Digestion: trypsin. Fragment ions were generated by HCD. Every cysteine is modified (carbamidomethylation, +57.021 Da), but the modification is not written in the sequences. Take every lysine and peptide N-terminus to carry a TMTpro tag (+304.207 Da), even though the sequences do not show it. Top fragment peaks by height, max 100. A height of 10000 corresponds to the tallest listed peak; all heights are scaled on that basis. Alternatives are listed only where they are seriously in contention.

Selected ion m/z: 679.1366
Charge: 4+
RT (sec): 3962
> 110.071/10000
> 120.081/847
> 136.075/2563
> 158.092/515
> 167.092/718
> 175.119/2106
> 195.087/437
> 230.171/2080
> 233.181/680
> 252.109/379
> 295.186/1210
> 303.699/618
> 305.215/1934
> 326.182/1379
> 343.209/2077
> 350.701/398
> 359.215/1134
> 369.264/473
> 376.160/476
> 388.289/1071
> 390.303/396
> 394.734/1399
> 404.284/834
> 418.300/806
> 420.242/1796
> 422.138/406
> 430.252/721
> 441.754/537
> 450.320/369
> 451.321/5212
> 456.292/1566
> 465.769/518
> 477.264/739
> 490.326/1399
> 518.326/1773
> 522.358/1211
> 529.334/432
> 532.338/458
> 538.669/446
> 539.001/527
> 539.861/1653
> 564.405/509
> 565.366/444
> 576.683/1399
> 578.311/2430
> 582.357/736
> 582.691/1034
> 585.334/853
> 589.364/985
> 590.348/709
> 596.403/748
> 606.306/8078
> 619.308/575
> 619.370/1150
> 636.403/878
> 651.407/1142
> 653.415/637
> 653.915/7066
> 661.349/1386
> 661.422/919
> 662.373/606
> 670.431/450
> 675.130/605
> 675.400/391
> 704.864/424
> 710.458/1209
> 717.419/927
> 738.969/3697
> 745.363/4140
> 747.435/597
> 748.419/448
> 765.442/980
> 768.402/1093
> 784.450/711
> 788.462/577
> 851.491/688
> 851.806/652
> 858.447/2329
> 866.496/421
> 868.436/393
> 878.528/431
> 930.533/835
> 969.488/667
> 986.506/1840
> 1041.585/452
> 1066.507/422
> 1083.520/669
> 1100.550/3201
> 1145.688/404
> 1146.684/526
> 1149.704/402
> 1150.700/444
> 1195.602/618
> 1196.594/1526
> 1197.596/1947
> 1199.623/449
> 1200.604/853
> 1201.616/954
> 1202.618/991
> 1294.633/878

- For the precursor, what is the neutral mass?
  The expression (m/z − 1.00728) × 4 evaluates to 2712.517 Da.

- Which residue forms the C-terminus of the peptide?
  Arginine (R)

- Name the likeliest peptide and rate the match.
  KLEVLDIGHNQICELPAR
Match confidence: 99%
Lower-ranked matches: n/a

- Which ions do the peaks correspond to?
  175.119 → y1 +R
343.209 → y3 +PA
456.292 → y4 +L
585.334 → y5 +E
745.363 → y6 +C
858.447 → y7 +I
986.506 → y8 +Q
1100.550 → y9 +N
619.308 → y10(2+) +H
1294.633 → y11 +G
369.264 → b1(2+) +K
490.326 → b3(2+) +LE
539.861 → b4(2+) +V
596.403 → b5(2+) +L
653.915 → b6(2+) +D
710.458 → b7(2+) +I
738.969 → b8(2+) +G
538.669 → b9(3+) +H
576.683 → b10(3+) +N
619.370 → b11(3+) +Q
158.092 → y1-NH3
326.182 → y3-NH3
969.488 → y8-NH3
1083.520 → y9-NH3
167.092 → internal GH-CO
195.087 → internal GH
252.109 → internal HN
110.071 → H immonium
305.215 → tag ion
539.001 → b9(3+) M+1

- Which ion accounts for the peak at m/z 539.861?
  m/z 539.861 = b4(2+); the first 4 residues (KLEV), charge 2+.